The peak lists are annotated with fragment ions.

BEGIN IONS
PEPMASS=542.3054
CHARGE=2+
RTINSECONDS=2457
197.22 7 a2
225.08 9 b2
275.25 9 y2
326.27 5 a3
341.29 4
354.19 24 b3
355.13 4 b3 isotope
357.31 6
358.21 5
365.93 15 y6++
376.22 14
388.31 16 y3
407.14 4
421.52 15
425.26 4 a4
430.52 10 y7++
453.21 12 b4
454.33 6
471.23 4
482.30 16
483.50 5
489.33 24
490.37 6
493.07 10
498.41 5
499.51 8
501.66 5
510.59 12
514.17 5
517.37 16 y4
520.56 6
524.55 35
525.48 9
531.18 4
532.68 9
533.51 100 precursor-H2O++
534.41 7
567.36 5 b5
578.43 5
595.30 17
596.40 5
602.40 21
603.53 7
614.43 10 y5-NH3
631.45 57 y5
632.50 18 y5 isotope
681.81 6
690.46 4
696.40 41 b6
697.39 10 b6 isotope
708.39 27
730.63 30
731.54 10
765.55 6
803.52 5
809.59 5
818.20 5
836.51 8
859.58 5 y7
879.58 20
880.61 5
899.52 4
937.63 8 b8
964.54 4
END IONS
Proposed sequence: [Gln->pyro-Glu]-QLEVNEIKK - almost certain, 99%
Formula: C48H82N12O16 | Theoretical neutral mass: 1082.5972 Da | Share of listed intensity explained: 48% | Measured neutral mass: 1082.596 Da | Stretches of unproven order: Q1-L2

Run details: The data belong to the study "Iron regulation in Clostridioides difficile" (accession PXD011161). The biological source of the sample is Clostridioides difficile 050-P50-2011. The sample: material: cells (cytoplasmic proteome); genotype: wild type; treatment: high iron; dose: 15 µM iron; time: exponential growth phase; medium: Clostridium difficile minimal medium (CDMM). For digestion, trypsin was used. Fragmentation by CID; spectra measured on LTQ Orbitrap Elite. MS2 resolution: low (0.5 m/z tolerance).